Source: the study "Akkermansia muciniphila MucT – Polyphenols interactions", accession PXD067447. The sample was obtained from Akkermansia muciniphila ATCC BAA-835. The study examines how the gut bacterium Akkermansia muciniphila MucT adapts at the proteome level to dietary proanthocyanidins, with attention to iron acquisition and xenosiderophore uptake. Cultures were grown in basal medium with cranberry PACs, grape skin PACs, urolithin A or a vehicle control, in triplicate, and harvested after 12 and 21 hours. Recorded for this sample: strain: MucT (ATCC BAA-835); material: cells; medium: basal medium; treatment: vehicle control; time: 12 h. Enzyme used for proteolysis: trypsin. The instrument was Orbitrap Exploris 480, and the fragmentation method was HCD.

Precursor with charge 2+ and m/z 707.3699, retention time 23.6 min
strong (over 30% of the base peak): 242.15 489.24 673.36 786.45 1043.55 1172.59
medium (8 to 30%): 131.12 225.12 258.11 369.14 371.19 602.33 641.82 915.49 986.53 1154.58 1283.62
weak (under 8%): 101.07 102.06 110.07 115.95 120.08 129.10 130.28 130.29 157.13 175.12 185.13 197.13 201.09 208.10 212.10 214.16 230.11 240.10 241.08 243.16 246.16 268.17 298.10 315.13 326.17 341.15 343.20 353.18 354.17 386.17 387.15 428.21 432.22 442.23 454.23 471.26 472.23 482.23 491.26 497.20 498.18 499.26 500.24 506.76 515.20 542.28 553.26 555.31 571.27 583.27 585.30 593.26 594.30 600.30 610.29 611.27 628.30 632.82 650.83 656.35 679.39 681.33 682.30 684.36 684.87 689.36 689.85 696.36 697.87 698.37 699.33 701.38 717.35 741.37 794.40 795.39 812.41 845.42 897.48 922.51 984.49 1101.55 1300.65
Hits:
* IQEGAELALGGEAR (99%)
Modified residues: none
Elemental formula: C59H100N18O22
Theoretical neutral mass: 1412.7260 Da
Precursor mass error: -0.5 ppm
Share of listed intensity explained: 80%
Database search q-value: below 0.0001
Order not shown by the fragments: G11-E12
Peaks accounted for: Q immonium = 101.07 | E immonium = 102.06 | int LA-CO = 157.13 | y1 = 175.12 | int LA = 185.13 | int AE = 201.09 | a2 = 214.16 | b2-NH3 = 225.12 | int QE-CO = 230.11 | int QE-H2O = 240.10 | b2 = 242.15 | y2 = 246.16 | int QE = 258.11 | int QEG = 315.13 | a3 = 343.20 | b3-H2O = 353.18 | b3-NH3 = 354.17 | b3 = 371.19 | int QEGA = 386.17 | int EGAE = 387.15 | b4 = 428.21 | y4 = 432.22 | a5 = 471.26 | b5-NH3 = 482.23 | y5 = 489.24 | b5 = 499.26 | y6-NH3 = 585.30 | a6 = 600.30 | y6 = 602.33 | b6-H2O = 610.29 | b6-NH3 = 611.27 | b6 = 628.30 | y13-H2O++ = 641.82 | y13++ = 650.83 | y7 = 673.36 | parent-H2O++ = 698.37 | b7 = 741.37 | y8 = 786.45 | b8-H2O = 794.40 | b8-NH3 = 795.39 | b8 = 812.41 | y9-H2O = 897.48 | y9 = 915.49 | y10 = 986.53 | y11 = 1043.55 | y12-H2O = 1154.58 | y12 = 1172.59 | y13-NH3 = 1283.62 | y13 = 1300.65